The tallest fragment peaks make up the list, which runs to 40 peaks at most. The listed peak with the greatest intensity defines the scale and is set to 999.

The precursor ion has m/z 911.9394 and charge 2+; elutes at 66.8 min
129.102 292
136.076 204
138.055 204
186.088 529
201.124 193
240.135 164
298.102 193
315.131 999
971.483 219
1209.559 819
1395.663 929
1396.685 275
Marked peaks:
* 1209.56 = y10
* 1395.66 = y12
* 186.09 = b2
* 315.13 = b3
* 129.10 = y1-H2O
* 298.10 = b3-NH3
* 201.12 = int(IS)
Proposed sequence: ANEISVSAEEEFQIEK
Certainty: 90%
Mass error: +0.6 ppm; Intensity explained: 79%; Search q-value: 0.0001; Protein match: Uncharacterized protein (LOC101264666, A0A3Q7IXD0); Location: 25-40; Organism: Solanum lycopersicum; Order taken from the database: A1-N2, S5-V6, S7-K16

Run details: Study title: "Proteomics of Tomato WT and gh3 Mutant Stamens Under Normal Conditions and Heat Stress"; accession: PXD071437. The biological source of the sample is Solanum lycopersicum. Stamens ground, lysed in SDT buffer, FASP tryptic digestion, nano-UPLC coupled to Q Exactive Plus orbitrap mass spectrometer. Sample conditions: strain: Micro-Tom; material: stamens from 10 mm floral buds. Protease used: trypsin.